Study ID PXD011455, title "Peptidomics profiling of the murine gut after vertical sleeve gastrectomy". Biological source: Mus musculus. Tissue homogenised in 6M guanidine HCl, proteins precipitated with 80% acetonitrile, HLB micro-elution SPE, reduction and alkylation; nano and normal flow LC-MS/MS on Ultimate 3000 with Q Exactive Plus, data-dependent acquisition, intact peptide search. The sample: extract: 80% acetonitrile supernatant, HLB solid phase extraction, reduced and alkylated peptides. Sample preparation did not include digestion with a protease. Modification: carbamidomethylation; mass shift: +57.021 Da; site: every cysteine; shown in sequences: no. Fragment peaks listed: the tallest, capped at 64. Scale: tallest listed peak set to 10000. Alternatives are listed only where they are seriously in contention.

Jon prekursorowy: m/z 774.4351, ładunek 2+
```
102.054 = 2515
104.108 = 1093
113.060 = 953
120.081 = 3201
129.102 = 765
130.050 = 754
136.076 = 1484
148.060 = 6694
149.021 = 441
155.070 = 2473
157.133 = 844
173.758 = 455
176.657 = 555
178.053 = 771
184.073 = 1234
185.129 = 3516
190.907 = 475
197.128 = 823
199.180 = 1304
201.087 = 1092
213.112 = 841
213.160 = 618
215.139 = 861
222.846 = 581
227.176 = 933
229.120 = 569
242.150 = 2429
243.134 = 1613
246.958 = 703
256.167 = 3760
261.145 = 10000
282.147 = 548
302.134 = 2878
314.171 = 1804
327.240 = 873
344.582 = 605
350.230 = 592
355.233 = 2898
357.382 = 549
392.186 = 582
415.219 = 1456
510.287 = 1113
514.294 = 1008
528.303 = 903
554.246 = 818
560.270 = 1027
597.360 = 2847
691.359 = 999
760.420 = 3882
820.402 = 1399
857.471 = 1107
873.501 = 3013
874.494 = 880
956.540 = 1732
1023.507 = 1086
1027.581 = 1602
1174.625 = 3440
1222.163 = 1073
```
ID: LAAVLEYLTAEILE (99%)
Formula: C72H118N14O23
Calculated monoisotopic mass: 1546.8494 Da
Precursor mass error: +4.0 ppm
Matched intensity: 69%
Bonds covered: 9 of 13
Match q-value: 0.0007
Measured neutral mass: 1546.856 Da
Order taken from the database: L1-A2, L5-E6, T9-E11
Peak identities: 102.054 (Imm-E); 130.050 (y1-H2O); 136.076 (Imm-Y); 148.060 (y1); 157.133 (a2); 185.129 (b2); 197.128 (LT-H2O internal); 199.180 (IL-CO internal); 201.087 (AE internal); 213.160 (VL internal); 215.139 (LT internal); 227.176 (IL internal); 242.150 (AAV internal); 243.134 (y2-H2O); 256.167 (b3); 261.145 (y2); 302.134 (TAE internal); 314.171 (AEI internal); 327.240 (a4); 355.233 (b4); 415.219 (LTAE internal); 597.360 (b6); 760.420 (b7); 873.501 (b8); 956.540 (b9-H2O); 1027.581 (b10-H2O); 1174.625 (b11)